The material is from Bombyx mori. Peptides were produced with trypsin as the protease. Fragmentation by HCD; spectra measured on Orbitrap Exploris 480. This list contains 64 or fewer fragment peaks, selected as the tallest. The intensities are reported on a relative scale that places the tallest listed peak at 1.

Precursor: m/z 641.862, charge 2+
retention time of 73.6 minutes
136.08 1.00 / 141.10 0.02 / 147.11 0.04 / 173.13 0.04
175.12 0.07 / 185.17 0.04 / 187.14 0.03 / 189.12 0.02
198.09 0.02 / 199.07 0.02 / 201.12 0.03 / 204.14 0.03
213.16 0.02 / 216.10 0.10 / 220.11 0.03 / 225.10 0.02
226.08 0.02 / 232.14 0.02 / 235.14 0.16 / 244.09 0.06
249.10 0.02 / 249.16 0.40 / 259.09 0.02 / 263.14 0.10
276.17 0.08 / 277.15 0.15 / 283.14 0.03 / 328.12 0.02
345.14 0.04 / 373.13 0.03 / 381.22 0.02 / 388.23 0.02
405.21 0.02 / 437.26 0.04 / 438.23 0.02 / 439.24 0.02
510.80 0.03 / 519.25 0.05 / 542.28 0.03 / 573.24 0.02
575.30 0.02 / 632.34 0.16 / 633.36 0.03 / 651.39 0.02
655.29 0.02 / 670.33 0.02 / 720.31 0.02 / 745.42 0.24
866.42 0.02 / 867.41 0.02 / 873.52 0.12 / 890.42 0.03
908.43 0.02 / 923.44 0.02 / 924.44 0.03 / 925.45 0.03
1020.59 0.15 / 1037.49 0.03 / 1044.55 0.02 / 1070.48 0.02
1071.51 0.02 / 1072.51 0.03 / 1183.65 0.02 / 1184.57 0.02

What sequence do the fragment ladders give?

The precursor appears at m/z 641.862 with charge 2+; its neutral mass is 1281.709 Da.

y series | from C-terminus | start H2O + H+ (19.018):
y1 175.12: +156.10 = R
y3 405.21: +230.09 = a gap that may be E + T, or M + V (this step gives no order)
y4 519.25: +114.04 = N
y5 632.34: +113.09 = L/I
y6 745.42: +113.08 = L/I
y7 873.52: +128.10 = K
y8 1020.59: +147.07 = F
y9 1183.65: +163.06 = Y
Spacing between the final y ion and MH+: 99.07 = V

The b ions, taken from the N-terminus, build up from a proton (1.007):
b2 263.14: +262.13 = a gap that may be V + Y (this step gives no order)
b ion 651.39: +388.25 = an open gap

Together the steps give VYFKLLN[230.09]R, with each open stretch written as its mass. Any L could be I.

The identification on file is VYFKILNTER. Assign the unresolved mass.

TE accounts for the 230.09 gap (calc. 230.090).
Its calculated mass is 1281.708 Da, and the precursor gives 1281.709.

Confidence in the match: near certain, 99%
Annotated peaks: 175.12 -> y1, 405.21 -> y3, 519.25 -> y4, 632.34 -> y5, 745.42 -> y6, 873.52 -> y7, 437.26 -> y7++, 1020.59 -> y8, 510.80 -> y8++, 1183.65 -> y9, 263.14 -> b2, 651.39 -> b5, 235.14 -> a2, 633.36 -> prec-NH3++, 198.09 -> internal-NT-H2O, 216.10 -> internal-NT, 276.17 -> internal-FK, 345.14 -> internal-NTE, 439.24 -> internal-YFK, 136.08 -> immonium Y